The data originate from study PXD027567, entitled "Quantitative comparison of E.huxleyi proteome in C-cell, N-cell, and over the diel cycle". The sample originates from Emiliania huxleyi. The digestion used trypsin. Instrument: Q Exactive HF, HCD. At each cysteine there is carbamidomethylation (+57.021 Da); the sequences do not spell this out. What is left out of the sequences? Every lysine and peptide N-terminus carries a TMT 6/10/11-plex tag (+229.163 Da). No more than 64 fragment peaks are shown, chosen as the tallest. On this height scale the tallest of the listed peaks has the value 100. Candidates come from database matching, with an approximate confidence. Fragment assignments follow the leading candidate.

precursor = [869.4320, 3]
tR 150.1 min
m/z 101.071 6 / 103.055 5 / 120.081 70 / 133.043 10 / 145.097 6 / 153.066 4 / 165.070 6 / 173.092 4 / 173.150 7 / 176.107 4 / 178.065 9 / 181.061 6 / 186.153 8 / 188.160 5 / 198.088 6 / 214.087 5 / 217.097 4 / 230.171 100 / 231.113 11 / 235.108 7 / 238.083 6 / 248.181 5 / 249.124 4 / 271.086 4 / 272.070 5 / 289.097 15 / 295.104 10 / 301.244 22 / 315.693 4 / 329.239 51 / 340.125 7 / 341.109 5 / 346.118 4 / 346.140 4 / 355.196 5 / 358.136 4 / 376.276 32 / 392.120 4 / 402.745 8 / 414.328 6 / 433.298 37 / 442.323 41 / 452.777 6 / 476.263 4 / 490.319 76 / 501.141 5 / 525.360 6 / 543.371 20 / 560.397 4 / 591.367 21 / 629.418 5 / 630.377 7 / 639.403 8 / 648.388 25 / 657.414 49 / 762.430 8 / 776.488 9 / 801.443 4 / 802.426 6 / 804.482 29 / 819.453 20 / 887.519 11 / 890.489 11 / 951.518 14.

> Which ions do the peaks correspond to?
376.276: y1+
433.298: y2+
490.319: y3+
591.367: y4+
648.388: y5+
762.430: y6+
819.453: y7+
890.489: y8+
329.239: b1+
442.323: b2+
543.371: b3+
657.414: b4+
804.482: b5+
951.518: b6+
630.377: y5-H2O+
315.693: y5-H2O++
801.443: y7-H2O+
802.426: y7-NH3+
525.360: b3-H2O+
639.403: b4-H2O+
887.519: b6-CH4SO+
301.244: a1+
414.328: a2+
629.418: a4+
776.488: a5+
145.097: internal-TA-CO
173.092: internal-TA
231.113: internal-FT-H2O
249.124: internal-FT
289.097: internal-CQ
346.118: internal-CQG
358.136: internal-QGGD
101.071: imm. Q
120.081: imm. F
133.043: imm. C(cam)
230.171: intact tag

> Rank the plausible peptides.
* VITNFM(+15.99)CQGGDFTAGNGTGGK: 0.99

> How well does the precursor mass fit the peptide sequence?
The m/z should be 869.4296 in theory, so the error is +2.7 ppm.

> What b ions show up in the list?
b1, b2, b3, b4, b5 and b6.

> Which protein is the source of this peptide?
Peptidyl-prolyl cis-trans isomerase (EMIHUDRAFT_369290, R1EAT3), residues 55 to 75; number of other genes with the same peptide: 1.